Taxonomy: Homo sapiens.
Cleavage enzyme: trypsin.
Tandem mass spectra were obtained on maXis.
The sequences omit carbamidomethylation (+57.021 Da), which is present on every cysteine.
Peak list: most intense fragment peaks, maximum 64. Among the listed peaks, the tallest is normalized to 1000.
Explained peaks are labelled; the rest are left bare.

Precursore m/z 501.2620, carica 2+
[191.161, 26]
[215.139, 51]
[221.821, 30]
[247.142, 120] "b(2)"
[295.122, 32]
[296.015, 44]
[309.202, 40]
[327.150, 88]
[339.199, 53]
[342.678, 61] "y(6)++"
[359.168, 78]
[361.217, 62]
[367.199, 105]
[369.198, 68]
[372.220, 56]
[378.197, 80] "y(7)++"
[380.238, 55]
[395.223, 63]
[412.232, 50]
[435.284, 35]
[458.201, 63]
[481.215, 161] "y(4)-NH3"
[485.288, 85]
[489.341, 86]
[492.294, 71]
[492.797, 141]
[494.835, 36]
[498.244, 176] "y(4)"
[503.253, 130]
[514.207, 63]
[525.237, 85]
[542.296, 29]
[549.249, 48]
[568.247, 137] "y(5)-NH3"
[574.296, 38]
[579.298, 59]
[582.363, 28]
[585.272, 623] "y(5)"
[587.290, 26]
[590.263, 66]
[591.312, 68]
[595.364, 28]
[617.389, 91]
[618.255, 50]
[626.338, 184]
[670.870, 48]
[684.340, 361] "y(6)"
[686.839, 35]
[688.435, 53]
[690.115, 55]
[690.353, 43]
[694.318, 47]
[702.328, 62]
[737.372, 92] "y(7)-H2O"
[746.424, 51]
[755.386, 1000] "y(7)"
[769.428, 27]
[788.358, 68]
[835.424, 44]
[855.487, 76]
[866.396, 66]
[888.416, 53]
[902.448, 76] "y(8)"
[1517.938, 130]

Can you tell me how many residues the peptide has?
9 residues in total.

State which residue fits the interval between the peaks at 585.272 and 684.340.
Observed 99.068, residue mass 99.068, matched to valine (V).

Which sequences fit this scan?
VFAVSHGRE (very strong)

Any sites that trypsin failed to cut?
1 missed, following R8.